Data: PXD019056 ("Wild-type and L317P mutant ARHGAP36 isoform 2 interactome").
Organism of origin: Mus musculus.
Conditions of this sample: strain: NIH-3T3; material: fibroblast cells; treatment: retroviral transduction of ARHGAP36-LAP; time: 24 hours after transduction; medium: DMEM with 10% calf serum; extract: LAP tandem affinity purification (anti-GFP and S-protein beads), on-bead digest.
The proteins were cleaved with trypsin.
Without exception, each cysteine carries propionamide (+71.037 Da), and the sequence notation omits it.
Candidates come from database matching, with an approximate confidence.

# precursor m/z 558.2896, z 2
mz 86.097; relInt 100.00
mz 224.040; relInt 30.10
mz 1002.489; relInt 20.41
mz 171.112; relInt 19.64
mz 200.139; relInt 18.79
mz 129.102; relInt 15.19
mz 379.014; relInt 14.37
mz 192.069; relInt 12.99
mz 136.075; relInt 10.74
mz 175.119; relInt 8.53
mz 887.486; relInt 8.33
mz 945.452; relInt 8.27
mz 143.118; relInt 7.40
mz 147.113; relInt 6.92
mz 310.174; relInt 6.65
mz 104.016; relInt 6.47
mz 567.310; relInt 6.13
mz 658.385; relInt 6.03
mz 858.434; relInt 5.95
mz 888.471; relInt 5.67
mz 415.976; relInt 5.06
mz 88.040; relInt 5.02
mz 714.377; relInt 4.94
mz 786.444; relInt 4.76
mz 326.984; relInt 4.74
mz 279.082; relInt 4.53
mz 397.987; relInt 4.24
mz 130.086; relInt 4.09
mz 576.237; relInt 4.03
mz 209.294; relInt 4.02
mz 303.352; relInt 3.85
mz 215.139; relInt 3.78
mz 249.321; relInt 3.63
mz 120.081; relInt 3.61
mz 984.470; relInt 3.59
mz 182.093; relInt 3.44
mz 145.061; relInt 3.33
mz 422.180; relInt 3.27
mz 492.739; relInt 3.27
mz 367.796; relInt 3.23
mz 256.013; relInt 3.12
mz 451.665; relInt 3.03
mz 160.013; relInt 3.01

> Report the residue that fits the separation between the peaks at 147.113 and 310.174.
Delta = 163.061; match: tyrosine (Y) (residue mass 163.063).

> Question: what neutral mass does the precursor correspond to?
1114.565 Da, the result of (m/z minus 1.00728) times 2.

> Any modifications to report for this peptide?
No, there is none to report.

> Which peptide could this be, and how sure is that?
IGSGSFGTVYK (very strong)

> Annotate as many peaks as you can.
- Imm-L/I, 86.097
- Imm-F, 120.081
- y1-H2O, 129.102
- y1-NH3, 130.086
- Imm-Y, 136.075
- a2, 143.118
- int GS, 145.061
- y1, 147.113
- b2, 171.112
- y2, 310.174
- y10-H2O^2, 492.739
- y5, 567.310
- y6, 714.377
- y8, 858.434
- y9, 945.452
- y10-H2O, 984.470
- y10, 1002.489

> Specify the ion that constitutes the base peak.
Assignment for m/z 86.097: Imm-L/I, i.e. the immonium ion of leucine or isoleucine.